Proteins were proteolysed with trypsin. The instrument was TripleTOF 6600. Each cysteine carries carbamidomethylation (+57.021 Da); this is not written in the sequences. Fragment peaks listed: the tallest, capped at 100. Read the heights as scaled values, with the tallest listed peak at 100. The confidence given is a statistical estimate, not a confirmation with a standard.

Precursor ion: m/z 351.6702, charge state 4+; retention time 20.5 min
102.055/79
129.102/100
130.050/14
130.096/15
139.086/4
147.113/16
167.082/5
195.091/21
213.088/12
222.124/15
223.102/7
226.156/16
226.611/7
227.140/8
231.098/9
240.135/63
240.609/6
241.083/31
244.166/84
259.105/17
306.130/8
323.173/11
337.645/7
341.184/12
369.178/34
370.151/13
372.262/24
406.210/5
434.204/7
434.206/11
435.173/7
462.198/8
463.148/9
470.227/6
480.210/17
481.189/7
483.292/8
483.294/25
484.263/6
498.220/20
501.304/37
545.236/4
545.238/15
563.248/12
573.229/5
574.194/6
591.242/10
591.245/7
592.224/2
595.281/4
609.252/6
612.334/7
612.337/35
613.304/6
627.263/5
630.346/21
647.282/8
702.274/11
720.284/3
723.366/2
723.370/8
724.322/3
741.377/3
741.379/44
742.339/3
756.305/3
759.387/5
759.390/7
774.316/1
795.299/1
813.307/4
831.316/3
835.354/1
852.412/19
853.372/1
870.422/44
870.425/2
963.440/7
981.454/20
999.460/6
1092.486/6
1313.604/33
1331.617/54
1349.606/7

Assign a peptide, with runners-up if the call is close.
{"EKEEEEEEKPK": 0.99}

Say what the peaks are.
y1-H2O at 129.102; y2 at 244.166; a1 at 102.055; b2-H2O at 240.135; y7-H2O at 870.422; y4 at 501.304; b3-H2O at 369.178; y3 at 372.262; y5 at 630.346; b4-H2O at 498.220; y1 at 147.113; y2-H2O at 226.156; y2-NH3 at 227.140; y4-H2O at 483.292; y6 at 759.390; y5-H2O at 612.334; y8-H2O at 999.460; b5-H2O at 627.263; y6-H2O at 741.377; b6-H2O at 756.305; b6 at 774.316

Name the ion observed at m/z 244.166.
The m/z 244.166 peak is y2, meaning the last 2 residues (PK), charge 1+.

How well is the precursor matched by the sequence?
By calculation the m/z is 351.6689, which means an error of +3.8 ppm.

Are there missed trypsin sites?
The number of missed sites is 1: after K2.

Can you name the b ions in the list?
b6.